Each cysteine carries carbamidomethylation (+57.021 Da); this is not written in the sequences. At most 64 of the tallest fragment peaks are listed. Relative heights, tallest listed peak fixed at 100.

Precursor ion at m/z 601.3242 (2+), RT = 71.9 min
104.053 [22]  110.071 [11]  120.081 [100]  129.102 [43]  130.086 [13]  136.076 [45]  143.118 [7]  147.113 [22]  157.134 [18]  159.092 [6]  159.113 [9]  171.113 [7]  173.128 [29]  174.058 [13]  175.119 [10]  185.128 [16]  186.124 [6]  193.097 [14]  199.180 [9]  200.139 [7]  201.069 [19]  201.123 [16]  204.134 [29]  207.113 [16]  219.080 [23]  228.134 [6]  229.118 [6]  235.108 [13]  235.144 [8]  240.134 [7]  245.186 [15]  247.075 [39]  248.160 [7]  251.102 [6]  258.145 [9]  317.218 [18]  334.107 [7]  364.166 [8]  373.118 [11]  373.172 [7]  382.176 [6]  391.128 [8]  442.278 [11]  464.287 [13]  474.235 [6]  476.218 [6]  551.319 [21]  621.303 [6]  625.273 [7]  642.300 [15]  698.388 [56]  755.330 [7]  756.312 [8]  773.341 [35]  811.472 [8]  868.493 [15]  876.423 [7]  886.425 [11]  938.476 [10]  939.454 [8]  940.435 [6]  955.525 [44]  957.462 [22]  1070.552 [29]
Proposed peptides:
#1 QHFTQMIALL - almost certain
Elemental formula: C55H88N14O14S
Calculated monoisotopic mass: 1200.6325 Da
Bonds covered: 5 of 9
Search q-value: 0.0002
Measured neutral mass: 1200.634 Da
Order not shown by the fragments: Q1-Q5
Marked peaks:
| m/z | ion |
|---|---|
| 104.053 | Imm-M |
| 110.071 | Imm-H |
| 120.081 | Imm-F |
| 245.186 | y(2) |
| 474.235 | TQMI internal |
| 625.273 | b(5)-NH3 |
| 642.300 | b(5) |
| 755.330 | b(6)-H2O |
| 756.312 | b(6)-NH3 |
| 773.341 | b(6) |
| 886.425 | b(7) |
| 939.454 | b(8)-H2O |
| 940.435 | b(8)-NH3 |
| 957.462 | b(8) |
| 1070.552 | b(9) |

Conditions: Species listed for the study: Sulfurospirillum multivorans and Sulfurospirillum cavolei NBRC 109482. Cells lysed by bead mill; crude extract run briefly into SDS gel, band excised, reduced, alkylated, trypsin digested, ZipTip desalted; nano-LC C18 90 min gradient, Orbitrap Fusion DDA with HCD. Sample details: material: cells; extract: crude extract, short SDS gel cleanup. Protease for the digest: trypsin. Which instrument and fragmentation? Orbitrap Fusion and HCD.